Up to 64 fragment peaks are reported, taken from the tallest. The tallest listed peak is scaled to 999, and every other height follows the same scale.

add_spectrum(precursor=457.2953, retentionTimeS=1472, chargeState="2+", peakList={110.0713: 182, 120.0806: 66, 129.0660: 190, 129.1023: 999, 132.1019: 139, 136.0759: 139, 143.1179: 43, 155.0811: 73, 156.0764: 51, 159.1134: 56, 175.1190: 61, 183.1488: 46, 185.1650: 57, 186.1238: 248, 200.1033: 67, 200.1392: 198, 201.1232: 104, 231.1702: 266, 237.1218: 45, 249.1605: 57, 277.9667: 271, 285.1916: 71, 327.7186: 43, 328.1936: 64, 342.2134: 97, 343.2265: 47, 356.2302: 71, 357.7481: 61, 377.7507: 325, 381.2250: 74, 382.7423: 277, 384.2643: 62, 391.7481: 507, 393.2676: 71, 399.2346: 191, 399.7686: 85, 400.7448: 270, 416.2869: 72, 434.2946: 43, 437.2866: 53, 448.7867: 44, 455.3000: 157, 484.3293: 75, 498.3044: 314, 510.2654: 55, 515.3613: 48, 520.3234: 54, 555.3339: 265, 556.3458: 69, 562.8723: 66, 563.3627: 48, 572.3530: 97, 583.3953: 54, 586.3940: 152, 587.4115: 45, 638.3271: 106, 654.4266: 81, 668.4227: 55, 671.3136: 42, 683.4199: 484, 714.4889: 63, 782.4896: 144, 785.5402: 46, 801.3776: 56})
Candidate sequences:
1. GAAKAVGKVI, probability 0.50
2. GAAKAVGKVL, probability 0.50
Ion assignments (first sequence): {"132.1019": "y1", "231.1702": "y2", "416.2869": "y4", "515.3613": "y5", "586.3940": "y6", "714.4889": "y7", "357.7481": "y7 2+", "393.2676": "y8 2+", "129.0660": "b2", "200.1033": "b3", "399.2346": "b5", "498.3044": "b6", "683.4199": "b8", "342.2134": "b8 2+", "782.4896": "b9", "391.7481": "b9 2+", "381.2250": "b5-H2O", "382.7423": "b9-H2O 2+", "448.7867": "precursor-NH3 2+", "186.1238": "internal GK", "200.1392": "internal AK", "285.1916": "internal VGK", "356.2302": "internal KAVG", "384.2643": "internal VGKV"}

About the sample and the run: Species in the dataset: Escherichia coli and Homo sapiens. No protease step here; the peptides were measured undigested. The measurements used Orbitrap Exploris 480 as the mass spectrometer and HCD for fragmentation.